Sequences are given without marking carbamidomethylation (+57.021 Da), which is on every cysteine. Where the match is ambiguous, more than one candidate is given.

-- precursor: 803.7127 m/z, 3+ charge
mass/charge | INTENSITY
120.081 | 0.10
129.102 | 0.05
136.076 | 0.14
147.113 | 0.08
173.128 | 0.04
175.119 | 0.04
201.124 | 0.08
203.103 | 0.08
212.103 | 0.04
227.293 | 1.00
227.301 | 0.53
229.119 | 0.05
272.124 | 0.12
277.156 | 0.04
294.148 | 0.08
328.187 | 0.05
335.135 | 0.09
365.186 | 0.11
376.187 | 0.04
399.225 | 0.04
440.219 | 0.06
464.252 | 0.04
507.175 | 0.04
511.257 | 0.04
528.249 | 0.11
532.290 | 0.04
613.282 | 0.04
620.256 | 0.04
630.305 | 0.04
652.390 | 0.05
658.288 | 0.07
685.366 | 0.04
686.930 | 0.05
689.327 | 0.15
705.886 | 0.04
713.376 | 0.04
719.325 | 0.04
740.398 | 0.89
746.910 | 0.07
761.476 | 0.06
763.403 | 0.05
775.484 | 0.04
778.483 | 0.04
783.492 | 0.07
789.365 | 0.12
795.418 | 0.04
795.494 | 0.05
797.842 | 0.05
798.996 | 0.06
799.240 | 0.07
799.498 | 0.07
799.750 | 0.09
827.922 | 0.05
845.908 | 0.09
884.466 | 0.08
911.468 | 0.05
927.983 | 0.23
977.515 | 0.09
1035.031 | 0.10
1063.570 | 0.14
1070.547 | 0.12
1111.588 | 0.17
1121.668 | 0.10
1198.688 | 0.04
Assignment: IDFEDVIAEPEGTHSFDGIW(kyn)K (0.30)
Fragment ions:
F immonium	120.08
y1-18	129.10
y1	147.11
a2	201.12
b2	229.12
b3	376.19
b5	620.26
y12^2+	689.33
b6	719.33
y14^2+	789.37
y15^2+	845.91

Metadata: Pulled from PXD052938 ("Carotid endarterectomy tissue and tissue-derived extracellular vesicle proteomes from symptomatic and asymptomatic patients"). The sample analysed here came from Homo sapiens. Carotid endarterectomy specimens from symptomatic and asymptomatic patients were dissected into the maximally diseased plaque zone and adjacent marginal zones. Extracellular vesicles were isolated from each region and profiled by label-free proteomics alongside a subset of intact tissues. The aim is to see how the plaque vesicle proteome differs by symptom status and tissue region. Proteins were digested with trypsin. The instrument was Orbitrap Exploris 480, and the fragmentation method was HCD.